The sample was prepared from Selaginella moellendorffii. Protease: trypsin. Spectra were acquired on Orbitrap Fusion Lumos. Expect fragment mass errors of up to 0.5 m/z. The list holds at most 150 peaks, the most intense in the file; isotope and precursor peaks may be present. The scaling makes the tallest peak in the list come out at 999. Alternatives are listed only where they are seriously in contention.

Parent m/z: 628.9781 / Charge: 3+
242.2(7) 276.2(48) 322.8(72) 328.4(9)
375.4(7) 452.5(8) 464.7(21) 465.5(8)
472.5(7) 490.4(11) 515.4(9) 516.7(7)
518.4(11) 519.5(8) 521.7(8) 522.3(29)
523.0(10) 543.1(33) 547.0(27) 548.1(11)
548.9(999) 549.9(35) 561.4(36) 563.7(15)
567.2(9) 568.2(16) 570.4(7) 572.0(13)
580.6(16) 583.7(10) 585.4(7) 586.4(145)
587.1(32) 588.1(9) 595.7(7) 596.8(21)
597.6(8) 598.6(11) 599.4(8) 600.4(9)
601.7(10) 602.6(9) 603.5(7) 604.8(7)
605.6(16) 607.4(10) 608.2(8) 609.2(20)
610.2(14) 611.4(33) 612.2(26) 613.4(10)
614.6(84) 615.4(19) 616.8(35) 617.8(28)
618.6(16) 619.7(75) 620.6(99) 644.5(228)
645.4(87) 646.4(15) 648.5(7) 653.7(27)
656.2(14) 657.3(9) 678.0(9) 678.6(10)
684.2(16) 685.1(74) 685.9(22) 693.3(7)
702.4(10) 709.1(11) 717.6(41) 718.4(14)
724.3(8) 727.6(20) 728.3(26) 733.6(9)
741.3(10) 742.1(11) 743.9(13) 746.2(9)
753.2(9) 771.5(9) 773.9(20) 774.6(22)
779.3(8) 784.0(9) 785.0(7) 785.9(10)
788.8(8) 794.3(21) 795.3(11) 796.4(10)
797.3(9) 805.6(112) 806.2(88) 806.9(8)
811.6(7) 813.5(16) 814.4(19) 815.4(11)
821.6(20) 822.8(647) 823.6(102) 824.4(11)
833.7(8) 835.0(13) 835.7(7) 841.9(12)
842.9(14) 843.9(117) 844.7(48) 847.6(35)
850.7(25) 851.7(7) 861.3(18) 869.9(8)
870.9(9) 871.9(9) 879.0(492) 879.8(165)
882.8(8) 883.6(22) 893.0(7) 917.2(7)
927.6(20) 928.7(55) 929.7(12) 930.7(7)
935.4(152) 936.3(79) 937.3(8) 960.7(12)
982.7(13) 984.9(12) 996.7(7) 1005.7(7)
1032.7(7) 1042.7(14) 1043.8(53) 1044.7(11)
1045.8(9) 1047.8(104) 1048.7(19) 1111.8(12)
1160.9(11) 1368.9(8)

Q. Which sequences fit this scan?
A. AGLPLQNGVSHYEAGDTR
Match probability: 0.99
Competing matches: none in contention

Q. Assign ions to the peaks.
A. y2+ (276.2) | y13++ (717.6) | y15++ (822.8) | y15+++ (548.9) | y16++ (879.0) | y16+++ (586.4) | b16++ (805.6) | y7-NH3+ (794.3) | y12-H2O++ (644.5) | y7-NH3+ iso1 (795.3)

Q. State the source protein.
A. Photosystem I reaction center subunit V, chloroplastic (SELMODRAFT_17831, D8R141), residues 51 to 68.

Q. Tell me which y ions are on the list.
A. y2, y13, y15 and y16.

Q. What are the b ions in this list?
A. b16.